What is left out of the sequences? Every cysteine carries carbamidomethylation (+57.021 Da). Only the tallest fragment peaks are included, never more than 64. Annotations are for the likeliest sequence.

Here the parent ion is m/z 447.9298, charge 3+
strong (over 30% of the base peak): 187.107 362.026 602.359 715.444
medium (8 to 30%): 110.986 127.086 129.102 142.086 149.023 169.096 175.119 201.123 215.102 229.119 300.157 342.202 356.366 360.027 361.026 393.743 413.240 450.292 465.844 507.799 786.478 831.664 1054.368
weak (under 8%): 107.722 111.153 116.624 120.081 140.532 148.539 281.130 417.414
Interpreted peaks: y1 (175.12), y5 (602.36), y6 (715.44), y7 (786.48), y7 2+ (393.74), y9 2+ (507.80), b2 (215.10), a2 (187.11), internal LD-CO (201.12), internal LD (229.12), internal LDL (342.20), internal LDLA (413.24)
Putative peptide: DVLDLALGKLER [0.99]
Formula: C59H104N16O19
Error: +0.9 ppm
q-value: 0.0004
Observed mass: 1340.768 Da
Stretches of unproven order: D1-V2, D4-L5, G8-E11

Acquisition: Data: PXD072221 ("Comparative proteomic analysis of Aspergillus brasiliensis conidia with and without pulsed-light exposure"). Biological source: Aspergillus brasiliensis CBS 101740. Conditions of this sample: strain: CBS 101740; material: conidia; treatment: pulsed light; dose: 1.24 J/cm2. The peptides come from proteins digested with trypsin. Mass spectrometer used: Q Exactive HF.